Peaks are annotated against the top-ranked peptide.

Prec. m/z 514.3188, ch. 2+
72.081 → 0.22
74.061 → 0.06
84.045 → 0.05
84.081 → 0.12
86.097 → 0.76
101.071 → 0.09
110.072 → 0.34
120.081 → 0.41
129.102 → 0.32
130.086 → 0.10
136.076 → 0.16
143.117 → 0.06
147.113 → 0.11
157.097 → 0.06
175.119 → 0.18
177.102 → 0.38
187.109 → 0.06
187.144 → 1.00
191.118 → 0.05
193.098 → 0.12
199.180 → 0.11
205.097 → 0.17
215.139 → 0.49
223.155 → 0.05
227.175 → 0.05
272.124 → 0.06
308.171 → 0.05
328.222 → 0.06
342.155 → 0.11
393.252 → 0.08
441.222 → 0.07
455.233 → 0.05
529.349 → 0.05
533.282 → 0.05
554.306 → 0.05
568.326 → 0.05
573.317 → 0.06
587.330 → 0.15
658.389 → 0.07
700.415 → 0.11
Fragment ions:
147.113	y1 +K
393.252	y3 +FV
587.330	y5 +GH
700.415	y6 +L
215.139	b2 +TL
328.222	b3 +L
129.102	y1-H2O
130.086	y1-NH3
74.061	a1
187.144	a2
199.180	internal-LL-CO
227.175	internal-LL
308.171	internal-LGH
342.155	internal-GHF
441.222	internal-GHFV
72.081	imm V
84.081	imm K-NH3
86.097	imm L/I
110.072	imm H
120.081	imm F
Possible peptides: {"TLLLGHFVK": "99%"}
Modifications: none; Elemental formula: C50H82N12O11; Theoretical neutral mass: 1026.6226 Da; Explained intensity: 72%; Cleavages seen: 5 of 8; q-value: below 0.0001; Precursor neutral mass: 1026.623 Da; Order not fixed by the main ion series: T1-L2, G5-H6, F7-V8

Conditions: The proteins had been digested by trypsin. The mass spectrometer was Q Exactive.